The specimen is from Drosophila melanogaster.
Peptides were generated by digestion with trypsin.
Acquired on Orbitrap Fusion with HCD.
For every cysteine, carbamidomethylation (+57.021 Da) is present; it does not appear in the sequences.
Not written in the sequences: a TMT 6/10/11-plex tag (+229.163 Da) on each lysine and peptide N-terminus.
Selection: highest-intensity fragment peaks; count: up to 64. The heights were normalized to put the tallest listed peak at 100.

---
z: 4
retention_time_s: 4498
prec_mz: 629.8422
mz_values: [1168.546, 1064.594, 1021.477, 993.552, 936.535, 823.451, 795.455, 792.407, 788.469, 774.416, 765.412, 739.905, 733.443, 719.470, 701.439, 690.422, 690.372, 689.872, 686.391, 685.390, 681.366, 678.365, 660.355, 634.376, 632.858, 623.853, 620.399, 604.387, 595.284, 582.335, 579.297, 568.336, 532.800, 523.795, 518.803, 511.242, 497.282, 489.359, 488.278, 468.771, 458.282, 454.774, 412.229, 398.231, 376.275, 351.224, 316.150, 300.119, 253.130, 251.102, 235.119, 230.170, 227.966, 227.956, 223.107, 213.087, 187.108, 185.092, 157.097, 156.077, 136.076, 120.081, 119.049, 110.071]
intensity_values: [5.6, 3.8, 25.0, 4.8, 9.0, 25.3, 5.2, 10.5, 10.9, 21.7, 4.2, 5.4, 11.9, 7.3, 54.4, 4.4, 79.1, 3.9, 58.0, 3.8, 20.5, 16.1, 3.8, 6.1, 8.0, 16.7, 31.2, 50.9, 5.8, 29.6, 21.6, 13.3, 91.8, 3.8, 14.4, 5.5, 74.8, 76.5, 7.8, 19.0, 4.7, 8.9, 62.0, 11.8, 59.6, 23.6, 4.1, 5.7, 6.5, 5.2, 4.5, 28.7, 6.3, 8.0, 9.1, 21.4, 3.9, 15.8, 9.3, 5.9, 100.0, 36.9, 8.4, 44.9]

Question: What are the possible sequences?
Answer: VELDHLGAVTDVSYSPDLK
Reliability: fairly confident, 90%
Other possibilities: none

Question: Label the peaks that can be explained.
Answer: 110.071 [immonium H], 136.076 [immonium Y], 157.097 [internal SP-CO], 185.092 [internal SP], 187.108 [internal VS], 213.087 [internal PD], 223.107 [internal SY-CO], 230.170 [whole tag], 251.102 [internal SY], 300.119 [internal SPD], 316.150 [internal VTD], 351.224 [y4²⁺], 376.275 [y1], 412.229 [b5²⁺], 458.282 [b2], 468.771 [b6²⁺], 488.278 [b7-H2O²⁺], 489.359 [y2], 497.282 [b7²⁺], 523.795 [b8-H2O²⁺], 532.800 [b8²⁺], 582.335 [b9²⁺], 604.387 [y3], 623.853 [b10-H2O²⁺], 632.858 [b10²⁺], 681.366 [b11-H2O²⁺], 686.391 [b4], 690.372 [b11²⁺], 701.439 [y4], 739.905 [b12²⁺], 774.416 [b13-H2O²⁺], 788.469 [y5], 795.455 [a5], 823.451 [b5], 936.535 [b6], 993.552 [b7], 1064.594 [b8]

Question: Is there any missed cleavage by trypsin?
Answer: Missed cleavages: none.

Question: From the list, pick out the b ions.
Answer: b2, b4, b5, b6, b7, b8, b9, b10, b11 and b12.